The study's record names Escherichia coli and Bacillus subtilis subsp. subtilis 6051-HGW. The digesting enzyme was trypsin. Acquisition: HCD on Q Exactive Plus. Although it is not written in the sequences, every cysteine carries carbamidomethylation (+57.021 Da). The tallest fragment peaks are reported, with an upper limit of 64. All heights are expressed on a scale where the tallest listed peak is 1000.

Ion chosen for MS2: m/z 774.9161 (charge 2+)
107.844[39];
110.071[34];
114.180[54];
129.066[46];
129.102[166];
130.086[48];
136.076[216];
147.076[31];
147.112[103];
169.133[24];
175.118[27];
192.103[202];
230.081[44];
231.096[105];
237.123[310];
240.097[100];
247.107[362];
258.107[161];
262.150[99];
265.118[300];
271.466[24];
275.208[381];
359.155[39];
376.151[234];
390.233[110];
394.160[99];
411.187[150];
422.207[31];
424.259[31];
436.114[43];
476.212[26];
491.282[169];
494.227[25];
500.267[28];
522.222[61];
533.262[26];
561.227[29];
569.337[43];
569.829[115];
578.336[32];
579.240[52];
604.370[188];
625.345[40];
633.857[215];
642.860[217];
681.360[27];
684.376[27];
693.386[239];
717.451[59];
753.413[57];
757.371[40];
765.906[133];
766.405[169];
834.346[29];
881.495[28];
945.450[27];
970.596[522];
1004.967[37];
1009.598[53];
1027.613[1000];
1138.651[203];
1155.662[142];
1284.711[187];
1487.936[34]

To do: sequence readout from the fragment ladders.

The precursor ion at m/z 774.9161 carries charge 2+, so its neutral mass is 1547.818 Da.

The y ladder begins at 19.018 (water plus a proton) and is read from the C-terminus:
y1 147.112: +128.094 = K
y2 275.208: +128.096 = K
y3 390.233: +115.025 = D
y4 491.282: +101.049 = T
y5 604.370: +113.088 = L/I
y6 717.451: +113.081 = L/I
y(n) 970.596: +253.145 = perhaps P + R (order unknown)
y(n) 1027.613: +57.017 = G
y(n) 1155.662: +128.049 = Q
y(n) 1284.711: +129.049 = E
From the last y ion up to MH+: 264.11 = perhaps T + Y (order unknown)

b series, N-terminal residue first, counted from a proton (1.007):
b2 265.118: +264.111 = perhaps T + Y (order unknown)
b3 394.160: +129.042 = E
b4 522.222: +128.062 = Q
b5 579.240: +57.018 = G
b(n) 945.450: +366.210 = a gap (residues unknown)

So far the sequence reads [264.111]EQG[253.145]LLTDKK, with masses in place of the unread parts. Read L as L or I.

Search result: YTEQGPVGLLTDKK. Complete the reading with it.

264.111 Da is YT, whose residues add up to 264.111.
253.145 Da is PVG, whose residues add up to 253.143.
The peptide's calculated mass is 1547.820 Da.

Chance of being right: 99%
Peak assignments: 129.10: y1-H2O, 130.09: y1-NH3, 136.08: immonium Y, 147.11: y1, 231.10: internal-TE, 237.12: a2, 240.10: internal-EQ-H2O, 247.11: b2-H2O, 258.11: internal-EQ, 265.12: b2, 275.21: y2, 359.16: internal-TEQ, 376.15: b3-H2O, 390.23: y3, 394.16: b3, 491.28: y4, 494.23: a4, 522.22: b4, 561.23: b5-H2O, 569.34: y11-H2O^2+, 569.83: y11-NH3^2+, 578.34: y11^2+, 579.24: b5, 604.37: y5, 633.86: y12-H2O^2+, 642.86: y12^2+, 684.38: y13-H2O^2+, 693.39: y13^2+, 717.45: y6, 765.91: precursor-H2O^2+, 766.41: precursor-NH3^2+, 945.45: b9, 970.60: y9, 1009.60: y10-H2O, 1027.61: y10, 1138.65: y11-NH3, 1155.66: y11, 1284.71: y12